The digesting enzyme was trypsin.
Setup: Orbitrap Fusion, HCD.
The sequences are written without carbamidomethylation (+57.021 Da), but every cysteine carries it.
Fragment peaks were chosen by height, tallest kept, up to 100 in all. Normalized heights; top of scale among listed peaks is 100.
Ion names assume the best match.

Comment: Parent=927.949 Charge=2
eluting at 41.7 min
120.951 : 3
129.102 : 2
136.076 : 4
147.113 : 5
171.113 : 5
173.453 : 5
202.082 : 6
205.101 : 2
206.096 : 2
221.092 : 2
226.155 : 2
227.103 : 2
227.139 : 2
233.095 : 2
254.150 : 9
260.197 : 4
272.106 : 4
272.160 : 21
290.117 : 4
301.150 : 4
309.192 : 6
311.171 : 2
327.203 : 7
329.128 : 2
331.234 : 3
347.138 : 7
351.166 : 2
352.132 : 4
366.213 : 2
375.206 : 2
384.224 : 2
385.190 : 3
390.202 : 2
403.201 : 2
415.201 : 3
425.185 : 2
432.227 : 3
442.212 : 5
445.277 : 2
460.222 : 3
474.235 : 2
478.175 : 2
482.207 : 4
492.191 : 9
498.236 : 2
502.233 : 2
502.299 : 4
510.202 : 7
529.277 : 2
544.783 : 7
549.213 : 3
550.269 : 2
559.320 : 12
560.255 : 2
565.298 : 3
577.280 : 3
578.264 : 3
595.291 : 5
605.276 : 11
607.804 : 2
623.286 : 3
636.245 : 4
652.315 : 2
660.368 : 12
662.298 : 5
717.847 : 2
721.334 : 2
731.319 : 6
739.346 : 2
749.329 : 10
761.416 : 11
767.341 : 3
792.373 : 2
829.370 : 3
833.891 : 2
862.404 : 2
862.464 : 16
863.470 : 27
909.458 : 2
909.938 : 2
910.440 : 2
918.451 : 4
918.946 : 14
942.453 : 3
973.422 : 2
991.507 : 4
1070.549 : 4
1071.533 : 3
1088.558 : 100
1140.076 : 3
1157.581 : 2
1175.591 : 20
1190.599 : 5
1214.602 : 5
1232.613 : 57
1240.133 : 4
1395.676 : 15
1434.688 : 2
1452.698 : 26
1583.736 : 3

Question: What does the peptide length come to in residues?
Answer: Residue count: 19.

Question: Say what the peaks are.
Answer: y1 +K = 147.113, y2 +L = 260.197, y3 +A = 331.234, y4 +N = 445.277, y5 +G = 502.299, y6 +G = 559.320, y7 +T = 660.368, y8 +T = 761.416, y9 +T = 862.464, y10 +E = 991.507, y11 +P = 1088.558, y11++ = 544.783, y12 +S = 1175.591, y13 +G = 1232.613, y14 +Y = 1395.676, y15 +G = 1452.698, y16 +M = 1583.736, y16++ = 792.373, b2 +IG = 171.113, b3 +T = 272.160, b4 +M = 403.201, b5 +G = 460.222, b6 +Y = 623.286, b8 +GS = 767.341, y1-H2O = 129.102, y11-H2O = 1070.549, y11-NH3 = 1071.533, y12-H2O = 1157.581, y13-H2O = 1214.602, y13-H2O++ = 607.804, y15-H2O = 1434.688, y15-H2O++ = 717.847, y17-H2O++ = 833.891, y18-H2O++ = 862.404, b3-H2O = 254.150, b4-H2O = 385.190, b5-H2O = 442.212, b6-H2O = 605.276, b7-H2O = 662.298, b8-H2O = 749.329, a4 = 375.206, a5 = 432.227, a6 = 595.291, a8 = 739.346, parent-H2O++ = 918.946, int TM-CO = 205.101, int GY = 221.092, int PE = 227.103, int TM = 233.095, int GTM-H2O = 272.106, int GTM = 290.117, int GTMG = 347.138, int MGY = 352.132, Imm-Y = 136.076

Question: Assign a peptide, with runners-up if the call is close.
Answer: IGTMGYGSPETTTGGNALK [99%]

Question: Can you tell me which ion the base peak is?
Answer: Identity of m/z 1088.558: y11 - the last 11 residues (PETTTGGNALK), charge 1+.

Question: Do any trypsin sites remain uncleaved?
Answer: None present.

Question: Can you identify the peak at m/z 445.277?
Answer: m/z 445.277 = y4; the last 4 residues (NALK), charge 1+.